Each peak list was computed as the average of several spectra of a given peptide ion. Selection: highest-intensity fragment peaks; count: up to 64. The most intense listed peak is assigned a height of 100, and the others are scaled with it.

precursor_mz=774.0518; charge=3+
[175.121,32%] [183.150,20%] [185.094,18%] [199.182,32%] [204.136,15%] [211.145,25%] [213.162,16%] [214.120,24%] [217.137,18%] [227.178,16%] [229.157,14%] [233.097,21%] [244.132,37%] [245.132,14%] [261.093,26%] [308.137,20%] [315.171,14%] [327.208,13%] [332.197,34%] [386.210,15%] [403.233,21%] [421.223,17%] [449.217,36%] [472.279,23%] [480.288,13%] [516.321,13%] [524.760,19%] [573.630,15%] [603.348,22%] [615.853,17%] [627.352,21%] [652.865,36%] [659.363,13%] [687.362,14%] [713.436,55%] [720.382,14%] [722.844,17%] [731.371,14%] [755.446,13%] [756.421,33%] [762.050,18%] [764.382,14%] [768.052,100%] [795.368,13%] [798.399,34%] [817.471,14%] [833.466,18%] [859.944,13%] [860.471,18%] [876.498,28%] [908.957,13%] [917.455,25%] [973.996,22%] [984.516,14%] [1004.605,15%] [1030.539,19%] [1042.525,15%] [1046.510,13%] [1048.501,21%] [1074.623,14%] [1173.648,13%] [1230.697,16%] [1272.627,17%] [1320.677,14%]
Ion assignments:
| m/z | ion |
|---|---|
| 175.121 | y1 |
| 233.097 | a2 |
| 261.093 | b2 |
| 615.853 | y10 2+ |
| 687.362 | y17 3+ |
| 713.436 | y6 |
| 722.844 | b12 2+ |
| 768.052 | precursor-H2O 3+ |
| 795.368 | b13-H2O 2+ |
| 859.944 | y14 2+ |
| 876.498 | y7 |
| 908.957 | y15-NH3 2+ |
| 917.455 | y15 2+ |
| 973.996 | y16 2+ |
| 1004.605 | y8 |
| 1030.539 | y17 2+ |
| 1230.697 | y10 |
Proposed peptide: EMLLDAIEHPEKYPNLTIR, carrying a potassium ion in place of a proton (+37.956 Da) at an undetermined site (very high, 99%)
Source protein: PFL-like enzyme TdcE (tdcE, P42632)

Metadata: The analysed material came from Escherichia coli. The fragmentation method was HCD.